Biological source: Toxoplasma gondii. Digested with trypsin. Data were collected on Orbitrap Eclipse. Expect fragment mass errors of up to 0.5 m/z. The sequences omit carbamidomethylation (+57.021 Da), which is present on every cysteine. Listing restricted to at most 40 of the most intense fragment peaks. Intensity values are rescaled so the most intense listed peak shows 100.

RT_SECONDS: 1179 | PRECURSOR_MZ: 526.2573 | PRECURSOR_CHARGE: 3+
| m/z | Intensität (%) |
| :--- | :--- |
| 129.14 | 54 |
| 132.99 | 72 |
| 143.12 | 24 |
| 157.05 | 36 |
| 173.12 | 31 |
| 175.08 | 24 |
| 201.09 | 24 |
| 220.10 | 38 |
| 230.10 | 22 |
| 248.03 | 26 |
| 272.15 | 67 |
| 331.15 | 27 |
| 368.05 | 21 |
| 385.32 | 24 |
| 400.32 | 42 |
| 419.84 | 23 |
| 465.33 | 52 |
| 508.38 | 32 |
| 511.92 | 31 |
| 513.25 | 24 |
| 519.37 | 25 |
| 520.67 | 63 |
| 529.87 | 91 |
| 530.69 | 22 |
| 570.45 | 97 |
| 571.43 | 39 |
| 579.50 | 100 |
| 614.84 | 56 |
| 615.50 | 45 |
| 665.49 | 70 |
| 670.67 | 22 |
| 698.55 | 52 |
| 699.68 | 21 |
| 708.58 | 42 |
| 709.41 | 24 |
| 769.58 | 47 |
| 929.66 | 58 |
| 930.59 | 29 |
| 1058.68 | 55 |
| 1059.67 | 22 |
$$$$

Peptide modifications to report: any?
No modification to report.

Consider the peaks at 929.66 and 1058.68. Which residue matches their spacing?
They sit 129.02 apart, and that matches glutamate (E) (residue mass 129.04).

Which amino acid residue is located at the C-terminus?
Arginine, symbol R.

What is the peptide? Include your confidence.
CSTAVECAQGIKPR
ID confidence: 99%

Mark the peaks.
y1 or b3++ 175.08 | a2 220.10 | b2-H2O 230.10 | b2 248.03 | y2 272.15 | b3-H2O 331.15 | y7++ 385.32 | y3 400.32 | y8++ 465.33 | y4 513.25 | b5 519.37 | precursor-H2O+++ 520.67 | y9++ 529.87 | y5 570.45 | y5 M+1 571.43 | y10++ 579.50 | y11++ 614.84 | y12++ 665.49 | y6 698.55 | y6 M+1 699.68 | y7 769.58 | y8 929.66 | y8 M+1 930.59 | y9 1058.68 | y9 M+1 1059.67

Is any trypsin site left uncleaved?
Zero missed sites.

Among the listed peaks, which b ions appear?
b2 and b5.

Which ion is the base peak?
m/z 579.50 is due to y10++, that is, the last 10 residues (VECAQGIKPR), charge 2+.